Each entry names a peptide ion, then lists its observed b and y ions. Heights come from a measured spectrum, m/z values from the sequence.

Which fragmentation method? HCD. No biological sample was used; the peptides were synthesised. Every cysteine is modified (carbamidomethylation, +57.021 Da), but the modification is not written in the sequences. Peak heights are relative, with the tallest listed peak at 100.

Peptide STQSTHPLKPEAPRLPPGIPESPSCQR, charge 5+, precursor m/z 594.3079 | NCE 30
mz: 175.119, h: 4, annotation: y(1); mz: 189.087, h: 15, annotation: b(2); mz: 232.108, h: 1, annotation: y(3)++; mz: 275.624, h: 1, annotation: y(4)++; mz: 303.178, h: 3, annotation: y(2); mz: 317.146, h: 1, annotation: b(3); mz: 324.150, h: 46, annotation: y(5)++; mz: 367.666, h: 12, annotation: y(6)++;
mz: 463.208, h: 10, annotation: y(3); mz: 480.714, h: 72, annotation: y(8)++; mz: 550.240, h: 30, annotation: y(4); mz: 580.985, h: 1, annotation: b(16)+++; mz: 614.293, h: 3, annotation: y(11)++; mz: 632.343, h: 35, annotation: b(18)+++; mz: 642.284, h: 7, annotation: b(6); mz: 647.293, h: 88, annotation: y(5);
mz: 670.037, h: 15, annotation: b(19)+++; mz: 734.325, h: 70, annotation: y(6); mz: 739.337, h: 1, annotation: b(7); mz: 745.402, h: 1, annotation: b(21)+++; mz: 822.447, h: 3, annotation: b(15)++; mz: 852.421, h: 4, annotation: b(8); mz: 863.368, h: 24, annotation: y(7); mz: 948.010, h: 100, annotation: b(18)++;
mz: 960.420, h: 29, annotation: y(8); mz: 980.516, h: 7, annotation: b(9); mz: 994.505, h: 5, annotation: y(18)++; mz: 1004.552, h: 28, annotation: b(19)++

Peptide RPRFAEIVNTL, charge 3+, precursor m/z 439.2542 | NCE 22
mz: 132.102, h: 48, annotation: y(1); mz: 233.150, h: 13, annotation: y(2); mz: 379.209, h: 6, annotation: b(6)++; mz: 435.751, h: 35, annotation: b(7)++; mz: 485.285, h: 43, annotation: b(8)++; mz: 542.307, h: 100, annotation: b(9)++; mz: 592.830, h: 95, annotation: b(10)++

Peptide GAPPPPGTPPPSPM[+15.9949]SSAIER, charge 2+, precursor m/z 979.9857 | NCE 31
mz: 175.119, h: 4, annotation: y(1); mz: 226.119, h: 9, annotation: b(3); mz: 323.171, h: 7, annotation: b(4); mz: 420.224, h: 3, annotation: b(5); mz: 575.315, h: 1, annotation: y(5); mz: 594.290, h: 6, annotation: y(11)++; mz: 642.816, h: 14, annotation: y(12)++; mz: 675.346, h: 8, annotation: b(8);
mz: 770.377, h: 2, annotation: y(15)++; mz: 818.904, h: 63, annotation: y(16)++; mz: 867.430, h: 40, annotation: y(17)++; mz: 906.435, h: 2, annotation: y(8); mz: 915.956, h: 100, annotation: y(18)++; mz: 1090.520, h: 2, annotation: y(10); mz: 1187.573, h: 6, annotation: y(11); mz: 1284.625, h: 33, annotation: y(12);
mz: 1442.694, h: 2, annotation: y(14); mz: 1539.747, h: 8, annotation: y(15); mz: 1636.800, h: 12, annotation: y(16); mz: 1733.853, h: 3, annotation: y(17)

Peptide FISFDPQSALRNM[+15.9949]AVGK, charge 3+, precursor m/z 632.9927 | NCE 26
mz: 147.113, h: 2, annotation: y(1); mz: 204.134, h: 3, annotation: y(2); mz: 261.160, h: 13, annotation: b(2); mz: 303.203, h: 1, annotation: y(3); mz: 348.192, h: 3, annotation: b(3); mz: 374.240, h: 1, annotation: y(4); mz: 521.275, h: 1, annotation: y(5); mz: 610.287, h: 1, annotation: b(5);
mz: 644.346, h: 33, annotation: y(12)++; mz: 701.859, h: 9, annotation: y(13)++; mz: 775.393, h: 9, annotation: y(14)++; mz: 791.419, h: 1, annotation: y(7); mz: 797.888, h: 1, annotation: b(14)++; mz: 818.909, h: 100, annotation: y(15)++; mz: 847.422, h: 1, annotation: b(15)++; mz: 875.451, h: 5, annotation: y(16)++;
mz: 904.503, h: 1, annotation: y(8); mz: 975.540, h: 1, annotation: y(9); mz: 1062.572, h: 1, annotation: y(10); mz: 1287.684, h: 1, annotation: y(12)

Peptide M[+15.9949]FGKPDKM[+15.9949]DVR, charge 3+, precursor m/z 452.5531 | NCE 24
mz: 175.119, h: 4, annotation: y(1); mz: 268.628, h: 3, annotation: y(4)++; mz: 274.187, h: 100, annotation: y(2); mz: 295.111, h: 11, annotation: b(2); mz: 332.676, h: 17, annotation: y(5)++; mz: 346.657, h: 1, annotation: b(6)++; mz: 352.133, h: 2, annotation: b(3); mz: 389.214, h: 8, annotation: y(3);
mz: 390.189, h: 1, annotation: y(6)++; mz: 410.705, h: 4, annotation: b(7)++; mz: 438.716, h: 51, annotation: y(7)++; mz: 480.228, h: 1, annotation: b(4); mz: 484.222, h: 1, annotation: b(8)++; mz: 502.763, h: 5, annotation: y(8)++; mz: 531.274, h: 76, annotation: y(9)++; mz: 536.250, h: 11, annotation: y(4);
mz: 541.736, h: 35, annotation: b(9)++; mz: 577.280, h: 1, annotation: b(5); mz: 591.270, h: 1, annotation: b(10)++; mz: 604.808, h: 40, annotation: y(10)++; mz: 664.345, h: 4, annotation: y(5); mz: 692.307, h: 5, annotation: b(6); mz: 779.372, h: 2, annotation: y(6); mz: 820.402, h: 3, annotation: b(7);
mz: 876.424, h: 8, annotation: y(7)

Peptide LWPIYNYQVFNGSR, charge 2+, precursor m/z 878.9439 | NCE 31
mz: 175.119, h: 13, annotation: y(1); mz: 300.171, h: 33, annotation: b(2); mz: 319.172, h: 7, annotation: y(3); mz: 397.223, h: 6, annotation: b(3); mz: 433.215, h: 10, annotation: y(4); mz: 580.284, h: 32, annotation: y(5); mz: 624.294, h: 4, annotation: y(10)++; mz: 679.352, h: 26, annotation: y(6);
mz: 729.362, h: 22, annotation: y(12)++; mz: 807.411, h: 35, annotation: y(7); mz: 822.402, h: 6, annotation: y(13)++; mz: 970.474, h: 41, annotation: y(8); mz: 1084.517, h: 47, annotation: y(9); mz: 1247.580, h: 100, annotation: y(10); mz: 1360.664, h: 18, annotation: y(11); mz: 1457.717, h: 79, annotation: y(12)

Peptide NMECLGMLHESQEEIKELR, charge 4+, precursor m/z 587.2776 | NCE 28
mz: 175.119, h: 6, annotation: y(1); mz: 246.091, h: 28, annotation: b(2); mz: 273.174, h: 2, annotation: y(4)++; mz: 288.203, h: 17, annotation: y(2); mz: 329.716, h: 12, annotation: y(5)++; mz: 375.133, h: 10, annotation: b(3); mz: 394.237, h: 3, annotation: y(6)++; mz: 417.246, h: 8, annotation: y(3);
mz: 466.572, h: 9, annotation: y(11)+++; mz: 504.267, h: 6, annotation: y(12)+++; mz: 545.341, h: 13, annotation: y(4); mz: 547.947, h: 3, annotation: y(13)+++; mz: 566.304, h: 9, annotation: y(9)++; mz: 566.954, h: 66, annotation: y(14)+++; mz: 604.649, h: 43, annotation: y(15)+++; mz: 630.825, h: 14, annotation: y(10)++;
mz: 657.992, h: 96, annotation: y(16)+++; mz: 699.355, h: 40, annotation: y(11)++; mz: 701.007, h: 100, annotation: y(17)+++; mz: 744.687, h: 10, annotation: y(18)+++; mz: 755.897, h: 30, annotation: y(12)++; mz: 787.467, h: 9, annotation: y(6); mz: 821.417, h: 9, annotation: y(13)++; mz: 849.928, h: 71, annotation: y(14)++;
mz: 906.470, h: 37, annotation: y(15)++; mz: 916.510, h: 7, annotation: y(7); mz: 986.485, h: 7, annotation: y(16)++; mz: 1131.600, h: 3, annotation: y(9)

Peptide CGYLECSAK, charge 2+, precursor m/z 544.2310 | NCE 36
mz: 147.113, h: 41, annotation: y(1); mz: 218.059, h: 99, annotation: b(2); mz: 218.150, h: 22, annotation: y(2); mz: 305.182, h: 35, annotation: y(3); mz: 381.123, h: 83, annotation: b(3); mz: 465.213, h: 78, annotation: y(4); mz: 594.255, h: 90, annotation: y(5); mz: 707.339, h: 100, annotation: y(6);
mz: 870.403, h: 44, annotation: y(7); mz: 927.424, h: 40, annotation: y(8)